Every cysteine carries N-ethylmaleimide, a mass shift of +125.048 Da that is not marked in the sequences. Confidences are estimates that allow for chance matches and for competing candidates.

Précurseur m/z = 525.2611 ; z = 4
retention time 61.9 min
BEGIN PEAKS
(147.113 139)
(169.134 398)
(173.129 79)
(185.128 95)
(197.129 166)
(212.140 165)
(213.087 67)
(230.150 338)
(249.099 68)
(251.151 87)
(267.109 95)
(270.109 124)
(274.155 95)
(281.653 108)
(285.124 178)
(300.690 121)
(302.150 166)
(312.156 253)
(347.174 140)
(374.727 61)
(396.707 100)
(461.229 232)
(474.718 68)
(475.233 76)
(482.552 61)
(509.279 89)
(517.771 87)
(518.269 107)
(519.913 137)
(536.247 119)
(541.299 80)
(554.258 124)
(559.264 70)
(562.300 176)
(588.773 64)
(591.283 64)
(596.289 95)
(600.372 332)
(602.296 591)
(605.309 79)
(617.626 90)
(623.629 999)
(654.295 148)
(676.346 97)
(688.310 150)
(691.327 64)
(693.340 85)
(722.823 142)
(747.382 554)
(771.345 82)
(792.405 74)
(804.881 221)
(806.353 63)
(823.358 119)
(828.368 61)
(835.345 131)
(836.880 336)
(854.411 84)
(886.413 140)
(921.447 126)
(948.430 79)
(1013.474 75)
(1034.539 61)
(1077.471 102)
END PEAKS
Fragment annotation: y1+ 147.113, b2-H2O+ 212.140, b2+ 230.150, int PVD 312.156, y7++ 474.718, y12+++ 519.913, b5+ 541.299, y4+ 559.264, int PVDLH 562.300, y9++ 588.773, y14+++ 591.283, y15+++ 623.629, y10++ 654.295, y5+ 688.310, int PVDLHM 693.340, y11++ 722.823, y6-CH4SO+ 771.345, y13-CH4SO++ 804.881, y13-NH3++ 828.368, y6+ 835.345, y13++ 836.880, y14-CH4SO++ 854.411, y14++ 886.413, y7+ 948.430, y8-CH4SO+ 1013.474, y8+ 1077.471
Possible sequences:
1. TKPVDLHMVELM[+15.9949]EM[+15.9949]QHK - 99%
Mods: oxidation on M12 and oxidation on M14
Molecular formula: C89H148N24O28S3
Calculated mass: 2097.0057 Da
Intensity explained: 45%
Taxon: Drosophila melanogaster
Measured neutral mass: 2097.015 Da
Residues the ladder does not order: T1-K2, M14-H16

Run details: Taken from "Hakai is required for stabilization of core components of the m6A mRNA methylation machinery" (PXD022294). In terms of species, the sample is from Drosophila melanogaster. Experimental condition: strain: S2R+; material: cells; silac mix: Hakai knockdown (heavy) vs lacZ control knockdown (light), forward. Digestion of the proteins employed trypsin. Setup: Q Exactive Plus, HCD.